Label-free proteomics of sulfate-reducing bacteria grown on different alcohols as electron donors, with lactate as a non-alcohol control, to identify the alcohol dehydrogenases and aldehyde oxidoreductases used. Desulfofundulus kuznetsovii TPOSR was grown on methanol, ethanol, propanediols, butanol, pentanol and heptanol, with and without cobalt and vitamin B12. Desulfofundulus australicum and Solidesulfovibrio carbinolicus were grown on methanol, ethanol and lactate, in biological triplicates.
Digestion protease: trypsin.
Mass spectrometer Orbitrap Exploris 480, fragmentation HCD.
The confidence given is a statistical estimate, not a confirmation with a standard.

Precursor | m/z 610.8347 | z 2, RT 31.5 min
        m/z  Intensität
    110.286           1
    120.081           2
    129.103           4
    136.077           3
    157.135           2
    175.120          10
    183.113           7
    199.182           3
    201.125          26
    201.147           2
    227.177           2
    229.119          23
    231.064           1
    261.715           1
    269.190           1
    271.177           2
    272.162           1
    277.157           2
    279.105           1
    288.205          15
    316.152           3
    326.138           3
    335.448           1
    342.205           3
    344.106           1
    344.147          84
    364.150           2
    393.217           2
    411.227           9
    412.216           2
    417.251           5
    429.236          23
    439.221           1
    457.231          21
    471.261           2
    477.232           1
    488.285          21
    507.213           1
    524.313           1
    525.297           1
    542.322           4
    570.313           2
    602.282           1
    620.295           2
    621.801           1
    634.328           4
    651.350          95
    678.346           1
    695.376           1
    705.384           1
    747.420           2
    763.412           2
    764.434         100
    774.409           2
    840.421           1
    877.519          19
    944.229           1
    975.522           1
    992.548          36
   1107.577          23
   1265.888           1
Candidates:
  LDDIIYAELR - very strong
Modified residues: none
Explained intensity: 90%
Protein match: Protein HflC (hflC, A0A4P6I2F2)
Location: 114-123
Precursor neutral mass: 1219.655 Da
Identified fragments: 136.077 is Y immonium; 175.120 is y1; 199.182 is II-CO internal; 201.125 is a2; 227.177 is II internal; 229.119 is b2; 231.064 is DD internal; 271.177 is y2-NH3; 277.157 is IY internal; 288.205 is y2; 316.152 is a3; 326.138 is b3-H2O; 342.205 is DII internal; 344.147 is b3; 364.150 is YAE internal; 417.251 is y3; 429.236 is a4; 439.221 is b4-H2O; 457.231 is b4; 471.261 is y4-NH3; 488.285 is y4; 542.322 is a5; 570.313 is b5; 634.328 is y5-NH3; 651.350 is y5; 764.434 is y6; 877.519 is y7; 975.522 is y8-NH3; 992.548 is y8; 1107.577 is y9